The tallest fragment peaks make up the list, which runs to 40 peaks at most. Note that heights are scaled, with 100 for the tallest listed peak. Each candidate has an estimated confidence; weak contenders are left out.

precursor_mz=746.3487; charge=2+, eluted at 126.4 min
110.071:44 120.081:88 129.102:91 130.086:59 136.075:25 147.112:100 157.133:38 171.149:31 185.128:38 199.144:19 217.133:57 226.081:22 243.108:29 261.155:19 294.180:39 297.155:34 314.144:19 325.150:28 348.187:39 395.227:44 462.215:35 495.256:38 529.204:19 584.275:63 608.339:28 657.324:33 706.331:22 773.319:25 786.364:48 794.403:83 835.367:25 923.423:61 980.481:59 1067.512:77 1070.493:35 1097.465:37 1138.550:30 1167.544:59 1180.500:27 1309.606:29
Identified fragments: immonium H at 110.071, immonium F at 120.081, y_1-H2O at 129.102, y_1-NH3 at 130.086, y_1 at 147.112, b_2 at 226.081, y_2 at 294.180, a_3 at 297.155, b_3 at 325.150, y_3 at 395.227, y_7^2 at 462.215, internal HEFD at 529.204, y_9^2 at 584.275, y_5 at 657.324, b_6 at 706.331, internal PFHEFD at 773.319, y_6 at 786.364, b_7 at 835.367, y_7 at 923.423, y_8 at 1070.493, b_9 at 1097.465, y_9 at 1167.544, b_10-H2O at 1180.500
Interpretation: (pyro)-QNVPFHEFDTFK
Probability: 0.99
Formula: C71H94N16O20; Monoisotopic mass: 1490.6830 Da; Error: -0.1 ppm; Intensity explained: 61%; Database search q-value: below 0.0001; From protein: Polyol phosphate phosphatase PYP1 (PYP1, P53981); Location: 208-219

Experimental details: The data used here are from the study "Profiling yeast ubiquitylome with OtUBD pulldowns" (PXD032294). Material from Saccharomyces cerevisiae was analysed. The sample: material: whole cell lysate, affinity pulldown eluate; medium: YPD; time: mid-exponential phase. The digestion used trypsin. Measurements were performed with Q Exactive as the instrument.